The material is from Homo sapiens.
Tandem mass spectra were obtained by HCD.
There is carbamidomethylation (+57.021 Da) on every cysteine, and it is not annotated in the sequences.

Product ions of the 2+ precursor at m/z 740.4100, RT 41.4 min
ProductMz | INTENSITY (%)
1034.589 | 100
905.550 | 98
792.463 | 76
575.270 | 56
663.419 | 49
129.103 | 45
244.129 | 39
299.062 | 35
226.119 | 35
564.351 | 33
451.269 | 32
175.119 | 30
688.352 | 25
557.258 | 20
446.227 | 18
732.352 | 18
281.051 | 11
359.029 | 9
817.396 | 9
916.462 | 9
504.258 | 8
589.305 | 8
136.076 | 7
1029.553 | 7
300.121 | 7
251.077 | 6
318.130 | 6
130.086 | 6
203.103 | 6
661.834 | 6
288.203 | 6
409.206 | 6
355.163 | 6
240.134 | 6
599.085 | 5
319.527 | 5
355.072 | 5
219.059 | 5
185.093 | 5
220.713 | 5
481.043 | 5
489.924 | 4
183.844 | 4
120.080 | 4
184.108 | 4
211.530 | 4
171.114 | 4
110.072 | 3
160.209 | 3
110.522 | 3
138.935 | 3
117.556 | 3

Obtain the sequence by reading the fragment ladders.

The neutral mass calculated from the precursor m/z 740.4100 and charge 2+ is 1478.805 Da.

y series from the C-terminal end, starting value H2O + H+ (19.018):
y1 175.119: +156.101 = R
y2 288.203: +113.084 = L/I
y3 451.269: +163.066 = Y
y4 564.351: +113.082 = L/I
y5 663.419: +99.068 = V
y6 792.463: +129.044 = E
y7 905.550: +113.087 = L/I
y8 1034.589: +129.039 = E
Remaining mass between the last y ion and MH+: 445.22 = a gap, left open

The b ladder begins at 1.007 (a proton) and is read from the N-terminus:
b2 203.103: +202.096 = perhaps A + M, or T + T (order unknown)
b3 318.130: +115.027 = D
b4 446.227: +128.097 = K
b5 575.270: +129.043 = E
b6 688.352: +113.082 = L/I
b7 817.396: +129.044 = E
b8 916.462: +99.066 = V
b9 1029.553: +113.091 = L/I
The gap from the last b ion to the whole peptide (MH+, less water) is 432.25, which corresponds to a gap, left open

Partial sequence: (202.096 Da)DKELEVLYLR. Read L as L or I.

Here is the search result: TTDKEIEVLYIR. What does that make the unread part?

202.096 = TT (calculated 202.095)
The peptide's calculated mass is 1478.798 Da.

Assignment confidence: almost certain, 99%
Ion assignments: y1 +R = 175.119, y2 +I = 288.203, y3 +Y = 451.269, y4 +L = 564.351, y5 +V = 663.419, y6 +E = 792.463, y7 +I = 905.550, y8 +E = 1034.589, b2 +TT = 203.103, b3 +D = 318.130, b4 +K = 446.227, b5 +E = 575.270, b6 +I = 688.352, b7 +E = 817.396, b7++ = 409.206, b8 +V = 916.462, b9 +L = 1029.553, b2-H2O = 185.093, b3-H2O = 300.121, b5-H2O = 557.258, internal DK = 244.129, Imm-Y = 136.076